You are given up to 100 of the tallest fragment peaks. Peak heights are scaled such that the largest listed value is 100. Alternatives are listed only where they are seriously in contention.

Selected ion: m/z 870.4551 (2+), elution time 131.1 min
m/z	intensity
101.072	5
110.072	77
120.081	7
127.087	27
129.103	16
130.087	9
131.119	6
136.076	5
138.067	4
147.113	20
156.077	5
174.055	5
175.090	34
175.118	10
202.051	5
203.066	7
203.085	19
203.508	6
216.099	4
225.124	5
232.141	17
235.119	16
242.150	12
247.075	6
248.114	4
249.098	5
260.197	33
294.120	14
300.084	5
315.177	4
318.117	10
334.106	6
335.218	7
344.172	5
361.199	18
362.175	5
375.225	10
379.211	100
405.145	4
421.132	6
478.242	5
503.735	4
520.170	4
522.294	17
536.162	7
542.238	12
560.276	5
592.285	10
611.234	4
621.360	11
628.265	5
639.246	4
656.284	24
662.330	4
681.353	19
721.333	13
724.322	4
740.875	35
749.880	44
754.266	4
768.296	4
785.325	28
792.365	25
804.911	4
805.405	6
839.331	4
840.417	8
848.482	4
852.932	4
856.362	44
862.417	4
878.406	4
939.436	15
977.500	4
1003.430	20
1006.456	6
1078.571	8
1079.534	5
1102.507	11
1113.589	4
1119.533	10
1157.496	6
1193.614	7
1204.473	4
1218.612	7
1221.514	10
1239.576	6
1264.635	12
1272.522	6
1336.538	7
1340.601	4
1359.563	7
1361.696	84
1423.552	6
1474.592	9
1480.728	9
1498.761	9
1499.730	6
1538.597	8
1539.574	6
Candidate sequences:
- IQHPADTENIVFDLK, probability 99%
Chemical formula: C78H122N20O25
Calculated mass: 1738.8890 Da
Precursor error: +3.8 ppm
Intensity explained: 53%
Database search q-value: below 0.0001
Protein's organism: Homo sapiens
Stretches of unproven order: I1-Q2, T7-E8
Explained peaks: y1 +K at 147.11; y2 +L at 260.20; y3 +D at 375.23; y4 +F at 522.29; y5 +V at 621.36; y7 +NI at 848.48; y9 +TE at 1078.57; y10 +D at 1193.61; y11 +A at 1264.64; y12 +P at 1361.70; y12 2+ at 681.35; y13 +H at 1498.76; y13 2+ at 749.88; b2 +IQ at 242.15; b3 +H at 379.21; b6 +PAD at 662.33; b9 +TEN at 1006.46; b9 2+ at 503.74; b10 +I at 1119.53; b10 2+ at 560.28; b11 +V at 1218.61; b13 +FD at 1480.73; y1-H2O at 129.10; y1-NH3 at 130.09; y13-H2O 2+ at 740.88; y14-H2O 2+ at 804.91; y14-NH3 2+ at 805.41; b2-NH3 at 225.12; b3-H2O at 361.20; b10-NH3 at 1102.51; internal-HP at 235.12; internal-VFD at 362.18; Imm-Q at 101.07; Imm-H at 110.07; Imm-F at 120.08

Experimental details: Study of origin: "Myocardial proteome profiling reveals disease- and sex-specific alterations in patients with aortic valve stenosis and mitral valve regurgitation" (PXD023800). Material from Homo sapiens was analysed. The sample: run type: pooled QC; method: Q Exactive HF-X, label-free data-dependent acquisition, unfractionated. The digestion used trypsin. The technique used to fragment the peptides was HCD.